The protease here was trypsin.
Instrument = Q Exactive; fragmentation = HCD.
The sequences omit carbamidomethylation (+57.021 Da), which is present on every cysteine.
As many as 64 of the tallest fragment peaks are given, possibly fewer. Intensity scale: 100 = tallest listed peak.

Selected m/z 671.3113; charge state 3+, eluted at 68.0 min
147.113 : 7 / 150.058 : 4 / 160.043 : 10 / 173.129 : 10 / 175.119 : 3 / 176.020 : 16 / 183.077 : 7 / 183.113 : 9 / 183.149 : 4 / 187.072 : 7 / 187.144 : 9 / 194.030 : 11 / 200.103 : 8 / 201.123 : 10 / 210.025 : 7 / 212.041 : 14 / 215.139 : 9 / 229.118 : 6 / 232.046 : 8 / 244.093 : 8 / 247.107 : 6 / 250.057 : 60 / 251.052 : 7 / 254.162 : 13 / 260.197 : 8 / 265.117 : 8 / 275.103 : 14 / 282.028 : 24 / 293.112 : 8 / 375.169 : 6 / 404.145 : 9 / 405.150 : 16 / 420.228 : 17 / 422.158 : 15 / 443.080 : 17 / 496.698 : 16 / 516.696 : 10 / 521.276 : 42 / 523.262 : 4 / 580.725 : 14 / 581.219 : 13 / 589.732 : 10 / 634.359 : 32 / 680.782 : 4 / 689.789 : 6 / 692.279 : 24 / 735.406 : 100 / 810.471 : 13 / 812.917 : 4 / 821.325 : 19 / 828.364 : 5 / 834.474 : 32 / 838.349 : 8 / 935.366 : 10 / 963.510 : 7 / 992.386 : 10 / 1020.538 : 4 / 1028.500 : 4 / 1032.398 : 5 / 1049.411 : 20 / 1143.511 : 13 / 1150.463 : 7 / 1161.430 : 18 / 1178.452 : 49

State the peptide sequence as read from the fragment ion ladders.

A neutral mass of 2010.912 Da follows from the precursor at m/z 671.3113 with charge 3+.

y ladder as read from the C-terminus, with water plus a proton (19.018) as the base:
y1 147.113: +128.095 = K
y2 260.197: +113.084 = L/I
y3 420.228: +160.031 = C(+57.02)
y4 521.276: +101.048 = T
y5 634.359: +113.083 = L/I
y6 735.406: +101.047 = T
y7 834.474: +99.068 = V
y8 963.510: +129.036 = E
y9 1020.538: +57.028 = G
Beyond the last y ion, up to the whole peptide (MH+): 991.38 = a stretch that the mass alone does not identify

Take a proton (1.007) as the start and read the b series from the N-terminus:
b2 254.162: +253.155 = perhaps P + R (order unknown)
b? 692.279: +438.117 = a stretch that the mass alone does not identify
b? 821.325: +129.046 = E
b? 935.366: +114.041 = N
b? 992.386: +57.020 = G
b? 1049.411: +57.025 = G
b? 1178.452: +129.041 = E

Partial sequence: (253.155 Da)(438.117 Da)ENGGEVTLTCLK. Leu and Ile weigh the same, so both are written L.

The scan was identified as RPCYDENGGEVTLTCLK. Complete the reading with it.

- RP: calculated 253.154, observed 253.155
- C(+57.02)YD: calculated 438.121, observed 438.117
The peptide's calculated mass is 2010.914 Da.

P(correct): 0.99
Labelled peaks:
147.113	y1
173.129	int VT-CO
183.113	int VT-H2O
187.072	int GE
187.144	int TL-CO
201.123	int VT
215.139	int TL
229.118	int EV
244.093	int EN
254.162	b2
260.197	y2
375.169	int LTC
420.228	y3
496.698	b8²⁺
516.696	b9-NH3²⁺
521.276	y4
580.725	b10-H2O²⁺
581.219	b10-NH3²⁺
589.732	b10²⁺
634.359	y5
680.782	b12-H2O²⁺
689.789	b12²⁺
692.279	b5
735.406	y6
821.325	b6
834.474	y7
935.366	b7
963.510	y8
992.386	b8
1020.538	y9
1049.411	b9
1150.463	a10
1161.430	b10-NH3
1178.452	b10